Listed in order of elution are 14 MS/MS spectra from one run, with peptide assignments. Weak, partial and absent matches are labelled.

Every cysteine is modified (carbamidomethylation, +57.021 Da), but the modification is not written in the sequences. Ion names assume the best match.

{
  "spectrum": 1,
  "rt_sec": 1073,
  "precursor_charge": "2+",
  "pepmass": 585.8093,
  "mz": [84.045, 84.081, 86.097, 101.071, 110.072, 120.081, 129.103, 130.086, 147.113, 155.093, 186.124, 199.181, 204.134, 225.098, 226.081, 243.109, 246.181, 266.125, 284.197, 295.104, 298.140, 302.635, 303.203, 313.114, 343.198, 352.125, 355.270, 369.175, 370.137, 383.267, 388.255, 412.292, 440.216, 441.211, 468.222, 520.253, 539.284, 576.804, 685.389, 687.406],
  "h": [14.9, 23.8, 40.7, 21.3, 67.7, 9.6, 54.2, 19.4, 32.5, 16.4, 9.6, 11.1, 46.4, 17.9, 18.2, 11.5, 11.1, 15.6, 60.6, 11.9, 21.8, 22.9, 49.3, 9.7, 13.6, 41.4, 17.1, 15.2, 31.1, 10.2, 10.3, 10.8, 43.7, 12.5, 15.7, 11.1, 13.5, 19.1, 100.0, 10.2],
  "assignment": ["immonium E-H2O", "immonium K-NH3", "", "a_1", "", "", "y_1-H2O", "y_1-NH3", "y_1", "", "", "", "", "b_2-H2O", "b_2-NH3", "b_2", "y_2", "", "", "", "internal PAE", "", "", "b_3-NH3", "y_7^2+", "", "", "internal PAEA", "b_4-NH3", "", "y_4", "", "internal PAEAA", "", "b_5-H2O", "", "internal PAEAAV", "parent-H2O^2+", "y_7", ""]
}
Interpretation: QNSGVPAEAAVK
Confidence: 90%
Alternative assignments: n/a
Molecular formula: C49H83N15O18
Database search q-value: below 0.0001
Source protein: Coatomer subunit beta (EmuJ_000777200, A0A068Y5X9)
Taxon: Echinococcus multilocularis

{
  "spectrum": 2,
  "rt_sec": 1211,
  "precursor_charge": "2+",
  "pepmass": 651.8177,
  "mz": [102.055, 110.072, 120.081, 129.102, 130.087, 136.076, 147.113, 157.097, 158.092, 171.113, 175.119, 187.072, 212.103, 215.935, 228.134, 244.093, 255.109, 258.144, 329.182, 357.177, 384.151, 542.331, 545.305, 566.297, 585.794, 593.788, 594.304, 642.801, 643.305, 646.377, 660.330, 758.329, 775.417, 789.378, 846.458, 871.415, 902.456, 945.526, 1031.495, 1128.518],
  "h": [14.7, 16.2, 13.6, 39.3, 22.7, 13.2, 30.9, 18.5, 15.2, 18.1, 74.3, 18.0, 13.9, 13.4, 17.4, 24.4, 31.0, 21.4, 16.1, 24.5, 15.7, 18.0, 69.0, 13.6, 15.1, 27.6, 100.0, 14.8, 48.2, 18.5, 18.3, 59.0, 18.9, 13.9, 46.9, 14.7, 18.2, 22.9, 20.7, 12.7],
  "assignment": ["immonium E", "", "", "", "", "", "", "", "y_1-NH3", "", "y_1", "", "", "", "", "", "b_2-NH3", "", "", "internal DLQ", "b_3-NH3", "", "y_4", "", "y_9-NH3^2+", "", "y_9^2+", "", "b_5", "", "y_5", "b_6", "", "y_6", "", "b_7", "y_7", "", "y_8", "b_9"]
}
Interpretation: DRELEDLQER
Confidence: 99%
Alternative assignments: n/a
Molecular formula: C52H87N17O22
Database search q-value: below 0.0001
Source protein: Myosin heavy chain non muscle (EmuJ_000479300, A0A068Y5H6)
Taxon: Echinococcus multilocularis

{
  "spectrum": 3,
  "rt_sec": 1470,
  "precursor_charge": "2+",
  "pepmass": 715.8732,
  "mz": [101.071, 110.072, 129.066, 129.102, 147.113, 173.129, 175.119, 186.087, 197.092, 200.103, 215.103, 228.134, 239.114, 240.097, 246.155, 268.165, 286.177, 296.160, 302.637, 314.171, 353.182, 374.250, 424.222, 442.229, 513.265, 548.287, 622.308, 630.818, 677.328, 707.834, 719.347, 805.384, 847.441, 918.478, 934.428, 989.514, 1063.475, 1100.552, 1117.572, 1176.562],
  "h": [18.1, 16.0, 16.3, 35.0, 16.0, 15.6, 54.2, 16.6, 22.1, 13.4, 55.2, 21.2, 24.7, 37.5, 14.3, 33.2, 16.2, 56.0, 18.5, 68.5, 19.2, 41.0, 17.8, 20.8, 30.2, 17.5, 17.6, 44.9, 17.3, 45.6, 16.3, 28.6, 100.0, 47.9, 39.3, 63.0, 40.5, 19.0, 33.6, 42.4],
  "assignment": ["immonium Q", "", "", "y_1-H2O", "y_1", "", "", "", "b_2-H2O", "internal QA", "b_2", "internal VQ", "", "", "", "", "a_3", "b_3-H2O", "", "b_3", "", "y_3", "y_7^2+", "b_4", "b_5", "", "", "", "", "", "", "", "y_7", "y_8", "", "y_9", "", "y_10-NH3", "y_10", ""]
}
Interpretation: [Acetyl]-ATVQAAPNFDARK
Confidence: 99%
Alternative assignments: n/a
Molecular formula: C62H99N19O20
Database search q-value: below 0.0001
Source protein: Annexin (EmuJ_000244000, A0A087W210)
Taxon: Echinococcus multilocularis
Likely co-fragmented peptide: QQLEEQEEMLR (2+), giving 175.12 = y_1; 548.29 = y_4; 677.33 = y_5; 805.38 = y_6; 934.43 = y_7; 1063.48 = y_8

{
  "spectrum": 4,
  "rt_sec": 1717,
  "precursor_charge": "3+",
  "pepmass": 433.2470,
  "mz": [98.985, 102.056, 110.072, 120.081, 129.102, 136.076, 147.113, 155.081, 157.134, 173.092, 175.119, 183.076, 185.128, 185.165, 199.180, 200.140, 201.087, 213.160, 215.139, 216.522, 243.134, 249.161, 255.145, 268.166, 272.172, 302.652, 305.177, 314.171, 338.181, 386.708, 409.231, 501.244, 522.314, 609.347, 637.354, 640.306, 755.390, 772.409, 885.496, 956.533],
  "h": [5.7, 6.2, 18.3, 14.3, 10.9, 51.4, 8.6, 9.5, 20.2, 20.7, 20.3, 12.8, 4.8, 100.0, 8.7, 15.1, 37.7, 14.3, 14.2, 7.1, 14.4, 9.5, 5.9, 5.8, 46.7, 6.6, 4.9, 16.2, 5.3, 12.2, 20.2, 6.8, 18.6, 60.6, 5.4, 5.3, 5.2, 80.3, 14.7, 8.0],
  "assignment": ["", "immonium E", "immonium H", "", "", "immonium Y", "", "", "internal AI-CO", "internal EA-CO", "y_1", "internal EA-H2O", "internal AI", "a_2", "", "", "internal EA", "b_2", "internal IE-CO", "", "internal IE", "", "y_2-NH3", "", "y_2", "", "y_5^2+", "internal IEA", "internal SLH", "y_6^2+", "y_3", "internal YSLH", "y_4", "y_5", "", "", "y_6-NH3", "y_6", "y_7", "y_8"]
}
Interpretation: VIEAIYSLHPR
Confidence: 99%
Alternative assignments: n/a
Molecular formula: C60H96N16O16
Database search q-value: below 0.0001
Source protein: Dipeptidyl peptidase 3 (EmuJ_001028100, A0A068YK72)
Taxon: Echinococcus multilocularis

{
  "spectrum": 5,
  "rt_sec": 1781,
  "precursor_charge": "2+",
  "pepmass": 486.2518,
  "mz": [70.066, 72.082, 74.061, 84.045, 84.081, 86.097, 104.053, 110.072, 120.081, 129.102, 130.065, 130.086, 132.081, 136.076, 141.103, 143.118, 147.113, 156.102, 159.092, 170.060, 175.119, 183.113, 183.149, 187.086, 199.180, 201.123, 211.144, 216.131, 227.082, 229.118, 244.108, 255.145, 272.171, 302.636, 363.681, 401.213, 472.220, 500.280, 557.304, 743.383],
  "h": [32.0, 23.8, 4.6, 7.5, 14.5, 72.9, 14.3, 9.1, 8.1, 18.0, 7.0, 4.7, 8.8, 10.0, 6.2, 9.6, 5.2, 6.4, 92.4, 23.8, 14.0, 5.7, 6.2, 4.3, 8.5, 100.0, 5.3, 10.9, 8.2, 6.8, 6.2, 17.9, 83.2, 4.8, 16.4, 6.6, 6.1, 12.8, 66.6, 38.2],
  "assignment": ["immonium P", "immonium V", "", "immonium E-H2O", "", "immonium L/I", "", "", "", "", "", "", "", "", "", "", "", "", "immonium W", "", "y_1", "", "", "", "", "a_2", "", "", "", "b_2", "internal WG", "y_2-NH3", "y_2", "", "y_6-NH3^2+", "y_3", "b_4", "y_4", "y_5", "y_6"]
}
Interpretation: DIWGVEPR
Confidence: 99%
Alternative assignments: n/a
Molecular formula: C44H66N12O13
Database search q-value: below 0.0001

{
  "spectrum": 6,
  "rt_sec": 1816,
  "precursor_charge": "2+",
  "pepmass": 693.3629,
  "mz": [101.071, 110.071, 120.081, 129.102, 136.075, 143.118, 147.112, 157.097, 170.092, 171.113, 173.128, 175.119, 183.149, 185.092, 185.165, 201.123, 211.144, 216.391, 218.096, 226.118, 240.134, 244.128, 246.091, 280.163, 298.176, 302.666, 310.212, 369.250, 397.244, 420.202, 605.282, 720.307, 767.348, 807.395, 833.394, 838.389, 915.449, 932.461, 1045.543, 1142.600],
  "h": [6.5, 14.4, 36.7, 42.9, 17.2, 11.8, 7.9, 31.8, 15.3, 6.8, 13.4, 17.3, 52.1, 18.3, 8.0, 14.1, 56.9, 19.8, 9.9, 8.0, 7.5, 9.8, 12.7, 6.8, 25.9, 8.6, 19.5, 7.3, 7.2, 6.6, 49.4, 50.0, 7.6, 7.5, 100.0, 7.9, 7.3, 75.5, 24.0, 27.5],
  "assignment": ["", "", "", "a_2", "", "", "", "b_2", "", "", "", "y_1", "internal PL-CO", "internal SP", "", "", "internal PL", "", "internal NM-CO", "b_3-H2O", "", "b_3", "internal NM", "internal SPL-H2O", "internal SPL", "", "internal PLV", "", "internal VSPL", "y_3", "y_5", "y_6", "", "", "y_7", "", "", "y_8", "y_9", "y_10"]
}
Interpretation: GVSPLVIDNANMR
Confidence: 99%
Alternative assignments: n/a
Molecular formula: C58H100N18O19S
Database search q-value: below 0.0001
Source protein: 2',3'-cyclic-nucleotide 3'-phosphodiesterase (EmuJ_001200600, A0A068XUL0)
Taxon: Echinococcus multilocularis

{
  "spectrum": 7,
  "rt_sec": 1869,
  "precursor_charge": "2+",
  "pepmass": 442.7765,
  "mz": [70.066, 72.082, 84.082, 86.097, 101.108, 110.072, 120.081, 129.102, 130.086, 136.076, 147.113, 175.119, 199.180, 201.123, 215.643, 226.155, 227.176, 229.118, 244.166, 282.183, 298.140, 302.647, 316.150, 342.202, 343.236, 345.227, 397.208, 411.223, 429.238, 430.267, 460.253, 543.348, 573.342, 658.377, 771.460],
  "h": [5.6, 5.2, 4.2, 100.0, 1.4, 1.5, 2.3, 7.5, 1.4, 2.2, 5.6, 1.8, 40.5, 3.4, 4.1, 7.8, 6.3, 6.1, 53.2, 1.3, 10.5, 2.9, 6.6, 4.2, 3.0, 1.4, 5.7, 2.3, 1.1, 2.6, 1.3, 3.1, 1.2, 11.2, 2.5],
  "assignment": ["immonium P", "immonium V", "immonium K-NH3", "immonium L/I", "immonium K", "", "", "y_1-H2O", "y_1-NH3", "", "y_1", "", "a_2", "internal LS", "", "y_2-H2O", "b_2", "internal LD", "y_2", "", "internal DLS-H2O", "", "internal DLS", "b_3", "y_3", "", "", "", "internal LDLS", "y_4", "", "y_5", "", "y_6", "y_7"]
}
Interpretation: LLDLSVPK
Confidence: 98%
Alternative assignments: n/a
Molecular formula: C41H73N9O12
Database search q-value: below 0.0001

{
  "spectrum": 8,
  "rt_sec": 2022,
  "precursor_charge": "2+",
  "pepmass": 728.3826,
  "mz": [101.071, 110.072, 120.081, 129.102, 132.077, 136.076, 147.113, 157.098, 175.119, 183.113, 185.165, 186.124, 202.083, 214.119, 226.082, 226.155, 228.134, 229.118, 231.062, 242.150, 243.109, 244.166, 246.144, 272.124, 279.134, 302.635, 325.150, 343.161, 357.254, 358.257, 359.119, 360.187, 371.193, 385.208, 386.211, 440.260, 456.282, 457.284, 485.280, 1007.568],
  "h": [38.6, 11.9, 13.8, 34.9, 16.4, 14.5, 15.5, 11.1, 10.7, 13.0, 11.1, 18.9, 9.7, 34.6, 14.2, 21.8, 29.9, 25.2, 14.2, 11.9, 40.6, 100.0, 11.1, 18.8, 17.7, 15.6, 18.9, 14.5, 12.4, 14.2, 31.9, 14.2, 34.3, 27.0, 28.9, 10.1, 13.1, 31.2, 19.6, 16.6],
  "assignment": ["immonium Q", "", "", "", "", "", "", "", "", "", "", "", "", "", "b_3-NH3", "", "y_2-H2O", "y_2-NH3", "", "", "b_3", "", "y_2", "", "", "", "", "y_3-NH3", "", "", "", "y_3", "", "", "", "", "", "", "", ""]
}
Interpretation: GGQNSNLLVNVNQV
Confidence: 60%
Alternative assignments: anything else, 40%

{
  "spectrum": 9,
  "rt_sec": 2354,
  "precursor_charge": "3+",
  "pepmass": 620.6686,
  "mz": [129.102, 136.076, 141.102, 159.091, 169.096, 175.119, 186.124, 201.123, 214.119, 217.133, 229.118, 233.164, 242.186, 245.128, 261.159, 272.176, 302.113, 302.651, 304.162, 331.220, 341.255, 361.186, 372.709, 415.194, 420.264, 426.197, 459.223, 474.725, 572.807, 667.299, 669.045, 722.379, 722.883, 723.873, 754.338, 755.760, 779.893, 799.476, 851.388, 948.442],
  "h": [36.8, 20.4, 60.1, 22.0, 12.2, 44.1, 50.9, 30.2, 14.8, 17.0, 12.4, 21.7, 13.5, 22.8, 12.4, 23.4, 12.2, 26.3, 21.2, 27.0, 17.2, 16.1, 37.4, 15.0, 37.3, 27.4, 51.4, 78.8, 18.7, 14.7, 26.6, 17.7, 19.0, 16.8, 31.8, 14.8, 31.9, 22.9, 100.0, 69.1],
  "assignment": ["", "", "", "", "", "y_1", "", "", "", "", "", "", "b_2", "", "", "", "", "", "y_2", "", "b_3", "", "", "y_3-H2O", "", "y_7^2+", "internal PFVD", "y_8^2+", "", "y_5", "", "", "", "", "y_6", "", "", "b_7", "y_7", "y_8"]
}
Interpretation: LKVPFVDIPPSSFEER
Confidence: 99%
Alternative assignments: n/a
Molecular formula: C87H134N20O25
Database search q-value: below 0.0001
Source protein: Aldehyde dehydrogenase (A0A068Y8L2)
Taxon: Echinococcus multilocularis

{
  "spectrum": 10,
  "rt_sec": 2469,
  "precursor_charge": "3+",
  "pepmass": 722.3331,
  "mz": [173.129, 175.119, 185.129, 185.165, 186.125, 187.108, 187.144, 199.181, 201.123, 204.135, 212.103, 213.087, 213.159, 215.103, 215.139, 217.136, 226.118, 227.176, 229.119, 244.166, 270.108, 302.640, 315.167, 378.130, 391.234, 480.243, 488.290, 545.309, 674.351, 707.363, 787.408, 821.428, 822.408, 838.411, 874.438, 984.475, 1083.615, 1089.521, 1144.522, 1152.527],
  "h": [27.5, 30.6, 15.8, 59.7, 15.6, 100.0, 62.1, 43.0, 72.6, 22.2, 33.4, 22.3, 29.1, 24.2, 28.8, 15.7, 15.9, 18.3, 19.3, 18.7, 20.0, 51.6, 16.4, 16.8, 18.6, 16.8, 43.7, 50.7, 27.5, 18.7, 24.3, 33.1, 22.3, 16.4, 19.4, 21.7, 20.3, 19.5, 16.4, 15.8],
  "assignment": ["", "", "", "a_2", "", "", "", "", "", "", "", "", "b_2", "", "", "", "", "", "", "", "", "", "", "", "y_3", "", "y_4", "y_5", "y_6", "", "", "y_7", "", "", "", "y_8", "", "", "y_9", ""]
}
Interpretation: LVTGSEDFTACYFEGPPFK
Confidence: 90%
Alternative assignments: n/a
Molecular formula: C100H141N21O31S
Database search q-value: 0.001
Source protein: Actin interacting protein 1 (EmuJ_000994400, A0A068YBR6)
Taxon: Echinococcus multilocularis

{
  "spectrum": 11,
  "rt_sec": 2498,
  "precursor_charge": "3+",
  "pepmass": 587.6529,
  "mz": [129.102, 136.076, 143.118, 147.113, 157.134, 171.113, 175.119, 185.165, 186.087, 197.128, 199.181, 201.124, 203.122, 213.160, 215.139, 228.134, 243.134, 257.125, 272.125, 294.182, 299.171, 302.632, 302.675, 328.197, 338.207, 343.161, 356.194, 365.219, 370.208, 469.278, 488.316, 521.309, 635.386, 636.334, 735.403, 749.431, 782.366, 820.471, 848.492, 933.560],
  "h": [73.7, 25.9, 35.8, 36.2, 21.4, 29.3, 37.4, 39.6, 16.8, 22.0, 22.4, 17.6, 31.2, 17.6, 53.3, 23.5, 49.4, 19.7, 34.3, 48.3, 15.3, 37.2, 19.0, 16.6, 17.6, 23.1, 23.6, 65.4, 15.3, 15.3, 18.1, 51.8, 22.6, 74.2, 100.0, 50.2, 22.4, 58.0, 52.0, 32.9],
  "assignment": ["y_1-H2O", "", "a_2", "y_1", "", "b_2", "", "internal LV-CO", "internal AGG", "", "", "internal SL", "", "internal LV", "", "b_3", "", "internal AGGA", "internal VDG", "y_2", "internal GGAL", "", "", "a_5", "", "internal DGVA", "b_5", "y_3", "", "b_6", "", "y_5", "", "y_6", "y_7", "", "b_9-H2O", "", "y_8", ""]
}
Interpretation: VAGGALEDSLLVDGVAFK
Confidence: 99%
Alternative assignments: n/a
Molecular formula: C79H129N19O26
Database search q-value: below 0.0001
Source protein: T-complex protein 1 subunit eta (EmuJ_000576700, A0A068Y841)
Taxon: Echinococcus multilocularis
Likely co-fragmented peptide: ELLANFISLR (2+), giving 175.12 = y_1; 243.13 = b_2; 488.32 = y_4; 635.39 = y_5; 749.43 = y_6; 820.47 = y_7

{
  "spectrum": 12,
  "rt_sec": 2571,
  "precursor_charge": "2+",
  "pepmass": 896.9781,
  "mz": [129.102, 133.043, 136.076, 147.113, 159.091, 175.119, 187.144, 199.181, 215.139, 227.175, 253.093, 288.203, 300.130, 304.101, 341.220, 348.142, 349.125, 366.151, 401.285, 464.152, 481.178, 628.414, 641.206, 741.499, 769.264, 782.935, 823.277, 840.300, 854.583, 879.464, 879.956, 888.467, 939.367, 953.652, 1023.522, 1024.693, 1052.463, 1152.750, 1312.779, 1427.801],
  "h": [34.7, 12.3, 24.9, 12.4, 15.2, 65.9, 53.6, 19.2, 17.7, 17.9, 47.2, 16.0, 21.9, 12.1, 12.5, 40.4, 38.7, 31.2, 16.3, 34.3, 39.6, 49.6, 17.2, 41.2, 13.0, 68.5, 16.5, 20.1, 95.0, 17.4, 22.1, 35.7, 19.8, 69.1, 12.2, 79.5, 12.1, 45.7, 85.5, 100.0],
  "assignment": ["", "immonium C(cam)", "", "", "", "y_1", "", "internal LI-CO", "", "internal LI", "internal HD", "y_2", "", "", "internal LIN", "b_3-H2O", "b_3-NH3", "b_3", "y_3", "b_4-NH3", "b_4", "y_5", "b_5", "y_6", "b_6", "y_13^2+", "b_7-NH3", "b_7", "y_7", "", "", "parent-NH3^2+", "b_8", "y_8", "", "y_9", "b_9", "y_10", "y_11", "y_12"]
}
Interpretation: NNHDCQAVLINLLLR
Confidence: 99%
Alternative assignments: n/a
Molecular formula: C76H129N25O23S
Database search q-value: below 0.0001
Source protein: 26S proteasome regulatory subunit RPN3 (EmuJ_000395500, A0A068Y3Q4)
Taxon: Echinococcus multilocularis

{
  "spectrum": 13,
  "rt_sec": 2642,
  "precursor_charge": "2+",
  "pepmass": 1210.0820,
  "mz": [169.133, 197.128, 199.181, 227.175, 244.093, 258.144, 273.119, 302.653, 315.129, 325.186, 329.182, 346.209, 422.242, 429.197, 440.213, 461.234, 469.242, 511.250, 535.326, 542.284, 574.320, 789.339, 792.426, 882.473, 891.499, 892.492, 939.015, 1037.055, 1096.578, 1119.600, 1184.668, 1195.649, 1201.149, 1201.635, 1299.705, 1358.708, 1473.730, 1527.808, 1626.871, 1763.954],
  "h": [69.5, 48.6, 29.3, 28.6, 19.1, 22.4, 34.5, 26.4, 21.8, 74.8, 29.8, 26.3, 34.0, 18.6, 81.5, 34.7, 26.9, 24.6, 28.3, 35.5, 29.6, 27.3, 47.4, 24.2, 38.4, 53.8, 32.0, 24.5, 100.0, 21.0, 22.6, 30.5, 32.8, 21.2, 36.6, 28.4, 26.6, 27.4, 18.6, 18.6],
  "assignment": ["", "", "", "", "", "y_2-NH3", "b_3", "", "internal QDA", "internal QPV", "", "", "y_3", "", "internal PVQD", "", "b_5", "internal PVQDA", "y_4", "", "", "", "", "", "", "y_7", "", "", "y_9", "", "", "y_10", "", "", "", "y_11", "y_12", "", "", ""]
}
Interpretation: SGQPVQDAYDYVGFTQQLFQK
Confidence: 90%
Alternative assignments: n/a
Molecular formula: C110H159N27O35
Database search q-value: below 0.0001
Source protein: Spectrin alpha actinin (EmuJ_000151600, A0A087VZH0)
Taxon: Echinococcus multilocularis

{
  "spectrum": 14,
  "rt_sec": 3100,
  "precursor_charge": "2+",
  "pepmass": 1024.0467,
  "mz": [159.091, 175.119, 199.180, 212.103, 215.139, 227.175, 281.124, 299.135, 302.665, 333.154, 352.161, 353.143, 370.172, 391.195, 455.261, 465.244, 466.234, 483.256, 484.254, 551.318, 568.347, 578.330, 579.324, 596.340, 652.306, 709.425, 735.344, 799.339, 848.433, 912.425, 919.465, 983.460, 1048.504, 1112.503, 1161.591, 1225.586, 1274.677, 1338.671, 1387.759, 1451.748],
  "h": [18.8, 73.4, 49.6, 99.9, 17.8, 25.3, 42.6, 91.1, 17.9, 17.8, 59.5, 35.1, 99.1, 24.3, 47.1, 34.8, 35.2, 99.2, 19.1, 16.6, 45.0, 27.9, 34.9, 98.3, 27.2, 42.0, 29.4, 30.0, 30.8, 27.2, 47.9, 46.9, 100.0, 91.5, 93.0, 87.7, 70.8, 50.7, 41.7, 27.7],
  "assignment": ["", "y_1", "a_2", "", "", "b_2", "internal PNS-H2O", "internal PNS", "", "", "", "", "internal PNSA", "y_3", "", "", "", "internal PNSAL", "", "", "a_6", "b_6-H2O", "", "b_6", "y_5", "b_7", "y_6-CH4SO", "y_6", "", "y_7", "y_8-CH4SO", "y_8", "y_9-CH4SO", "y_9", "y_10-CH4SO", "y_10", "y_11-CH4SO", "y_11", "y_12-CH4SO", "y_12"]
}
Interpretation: ILPNSALLIEALM[Oxidation]NFTDR
Confidence: 99%
Alternative assignments: n/a
Molecular formula: C91H151N23O28S
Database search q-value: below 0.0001

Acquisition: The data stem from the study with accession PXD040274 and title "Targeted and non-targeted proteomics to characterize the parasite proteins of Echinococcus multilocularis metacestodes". The sample material stems from Echinococcus multilocularis. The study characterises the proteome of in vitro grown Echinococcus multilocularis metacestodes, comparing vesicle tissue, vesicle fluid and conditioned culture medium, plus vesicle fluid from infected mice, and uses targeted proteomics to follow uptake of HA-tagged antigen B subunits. Sample conditions: material: metacestode vesicle tissue; method: nanoLC C18, Q Exactive, data-dependent label-free. Proteins were subjected to digestion with trypsin. Precursors were fragmented using HCD.